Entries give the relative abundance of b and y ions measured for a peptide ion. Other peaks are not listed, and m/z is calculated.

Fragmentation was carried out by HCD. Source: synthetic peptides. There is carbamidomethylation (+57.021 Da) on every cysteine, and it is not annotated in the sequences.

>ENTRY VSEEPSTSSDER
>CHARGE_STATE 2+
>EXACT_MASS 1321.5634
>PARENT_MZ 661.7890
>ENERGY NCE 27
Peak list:
175.119, 2 y1
187.108, 12 b2
304.162, 11 y2
316.150, 10 b3
347.654, 1 y6 2+
391.170, 1 y7 2+
419.188, 1 y3
439.696, 35 y8 2+
445.193, 24 b4
504.217, 3 y9 2+
506.221, 4 y4
542.246, 1 b5
568.739, 2 y10 2+
593.253, 8 y5
612.255, 4 y11 2+
629.278, 1 b6
694.300, 5 y6
730.325, 1 b7
781.332, 7 y7
817.357, 1 b8
878.385, 100 y8
1007.428, 10 y9
1019.416, 1 b10
1136.470, 7 y10
1148.459, 1 b11
1223.502, 5 y11
//

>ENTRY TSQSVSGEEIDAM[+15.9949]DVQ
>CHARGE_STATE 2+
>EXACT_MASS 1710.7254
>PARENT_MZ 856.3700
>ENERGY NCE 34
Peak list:
147.076, 100 y1
189.087, 7 b2
246.145, 20 y2
317.146, 8 b3
404.178, 13 b4
503.246, 6 b5
508.207, 7 y4
579.244, 5 y5
776.342, 6 b8
905.385, 10 b9
1018.469, 5 b10
1133.496, 5 b11
//

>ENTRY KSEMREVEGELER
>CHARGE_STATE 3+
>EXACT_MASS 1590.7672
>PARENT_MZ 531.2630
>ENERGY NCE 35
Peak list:
173.092, 1 b3 2+
175.119, 13 y1
209.126, 1 y3 2+
216.134, 1 b2
304.162, 1 y2
316.663, 1 b5 2+
345.177, 1 b3
381.184, 1 b6 2+
417.246, 5 y3
430.718, 1 b7 2+
495.240, 1 b8 2+
523.750, 1 b9 2+
546.288, 1 y4
558.786, 2 y9 2+
588.272, 1 b10 2+
603.310, 9 y5
624.306, 20 y10 2+
632.318, 1 b5
644.814, 1 b11 2+
688.827, 15 y11 2+
709.335, 1 b12 2+
732.343, 100 y12 2+
732.352, 100 y6
831.421, 3 y7
960.463, 2 y8
989.472, 1 b8
1175.536, 1 b10
//

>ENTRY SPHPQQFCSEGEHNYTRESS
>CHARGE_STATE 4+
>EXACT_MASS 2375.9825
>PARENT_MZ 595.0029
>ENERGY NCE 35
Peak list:
185.092, 12 b2
193.082, 10 y2
274.135, 29 b5 2+
322.151, 65 b3
338.164, 23 b6 2+
411.698, 5 b7 2+
419.204, 7 b4
478.226, 16 y4
497.223, 61 y8 2+
547.262, 64 b5
561.744, 5 y9 2+
579.273, 44 y5
590.255, 55 y10 2+
654.776, 29 y11 2+
675.321, 92 b6
685.954, 4 y17 3+
685.962, 4 b17 3+
698.292, 92 y12 2+
742.337, 74 y6
778.308, 62 y13 2+
822.389, 26 b7
851.842, 12 y14 2+
856.380, 100 y7
993.438, 52 y8
1122.481, 10 y9
1179.503, 28 y10
1308.545, 10 y11
1395.577, 10 y12
//

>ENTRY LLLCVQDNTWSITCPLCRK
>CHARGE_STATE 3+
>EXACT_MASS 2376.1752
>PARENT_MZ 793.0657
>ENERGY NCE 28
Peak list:
147.113, 1 y1
227.175, 73 b2
303.214, 3 y2
337.194, 3 y5 2+
340.259, 11 b3
417.210, 3 y6 2+
463.245, 4 y3
467.733, 4 y7 2+
500.290, 5 b4
567.792, 4 y9 2+
576.329, 2 y4
599.359, 2 b5
660.831, 3 y10 2+
673.381, 24 y5
711.355, 3 y11 2+
768.377, 14 y12 2+
825.890, 27 y13 2+
833.412, 16 y6
889.919, 63 y14 2+
934.460, 29 y7
939.453, 87 y15 2+
1019.469, 100 y16 2+
1047.544, 9 y8
1076.011, 86 y17 2+
1132.553, 7 y18 2+
1134.576, 19 y9
1320.655, 9 y10
1421.703, 2 y11
1535.746, 3 y12
1650.773, 4 y13
//

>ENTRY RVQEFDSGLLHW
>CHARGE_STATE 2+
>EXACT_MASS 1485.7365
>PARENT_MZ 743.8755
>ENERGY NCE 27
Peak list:
205.097, 6 y1
256.177, 1 b2
342.156, 63 y2
384.235, 1 b3
455.240, 9 y3
460.217, 1 b8 2+
513.278, 3 b4
516.759, 4 b9 2+
568.324, 1 y4
573.301, 2 b10 2+
625.346, 1 y5
641.831, 81 b11 2+
660.346, 2 b5
712.378, 11 y6
775.373, 22 b6
827.405, 1 y7
862.405, 2 b7
919.427, 10 b8
974.473, 2 y8
1032.511, 29 b9
1145.595, 100 b10
1282.654, 3 b11
1330.643, 1 y11
//

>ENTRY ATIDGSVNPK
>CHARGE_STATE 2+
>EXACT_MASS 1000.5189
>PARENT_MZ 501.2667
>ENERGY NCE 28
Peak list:
147.113, 2 y1
173.092, 24 b2
244.166, 14 y2
286.176, 1 b3
358.208, 7 y3
401.203, 4 b4
415.224, 9 y8 2+
457.277, 5 y4
458.225, 1 b5
465.748, 2 y9 2+
544.309, 5 y5
601.330, 44 y6
716.357, 100 y7
758.368, 1 b8
829.441, 47 y8
930.489, 2 y9
//

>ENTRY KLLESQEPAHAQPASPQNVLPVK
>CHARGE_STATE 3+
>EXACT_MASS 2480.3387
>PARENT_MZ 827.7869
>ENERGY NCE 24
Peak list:
147.113, 1 y1
242.186, 1 b2
343.234, 4 y3
355.270, 1 b3
447.774, 1 y8 2+
456.318, 1 y4
484.313, 1 b4
567.301, 2 b10 2+
571.345, 1 b5
575.335, 2 y11 2+
602.820, 3 b11 2+
639.364, 1 y12 2+
666.849, 10 b12 2+
699.404, 1 b6
715.375, 1 b13 2+
743.412, 1 y14 2+
750.894, 1 b14 2+
794.410, 1 b15 2+
827.457, 4 y16 2+
828.446, 100 b7
891.979, 1 y17 2+
894.541, 1 y8
906.966, 1 b17 2+
956.008, 1 y18 2+
963.987, 1 b18 2+
981.573, 1 y9
996.536, 1 b9
999.524, 2 y19 2+
1013.521, 1 b19 2+
1052.610, 1 y10
1064.045, 2 y20 2+
1070.063, 4 b20 2+
1120.587, 3 y21 2+
1133.595, 1 b10
1149.663, 6 y11
1168.124, 1 b22 2+
1177.129, 2 y22 2+
1204.632, 1 b11
1277.721, 1 y12
1332.691, 1 b12
1348.758, 1 y13
//

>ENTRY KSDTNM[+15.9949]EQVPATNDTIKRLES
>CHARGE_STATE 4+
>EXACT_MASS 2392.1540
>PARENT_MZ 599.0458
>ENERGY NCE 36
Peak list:
106.050, 13 y1
216.134, 3 b2
331.161, 2 b3
347.147, 11 b6 2+
411.669, 11 b7 2+
423.756, 2 y7 2+
432.209, 2 b4
448.909, 20 y12 3+
475.698, 3 b8 2+
504.278, 7 y4
525.232, 3 b9 2+
538.291, 4 y9 2+
546.252, 9 b5
588.815, 19 y10 2+
624.333, 17 y11 2+
632.373, 7 y5
672.859, 100 y12 2+
693.287, 8 b6
720.364, 2 b19 3+
722.394, 8 y13 2+
745.457, 3 y6
822.330, 7 b7
846.504, 7 y7
950.388, 11 b8
961.531, 4 y8
1049.457, 2 b9
1075.574, 4 y9
1176.622, 4 y10
1247.659, 1 y11
//

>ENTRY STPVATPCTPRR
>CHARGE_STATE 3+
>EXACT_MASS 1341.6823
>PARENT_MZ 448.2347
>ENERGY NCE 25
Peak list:
175.119, 3 y1
189.087, 12 b2
393.706, 6 y6 2+
444.229, 8 y7 2+
479.748, 73 y8 2+
529.282, 30 y9 2+
577.809, 100 y10 2+
//

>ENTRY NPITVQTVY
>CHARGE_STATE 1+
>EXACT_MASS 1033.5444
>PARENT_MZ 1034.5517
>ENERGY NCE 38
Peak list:
182.081, 8 y1
212.103, 75 b2
325.187, 100 b3
426.235, 37 b4
525.303, 4 b5
653.362, 3 b6
//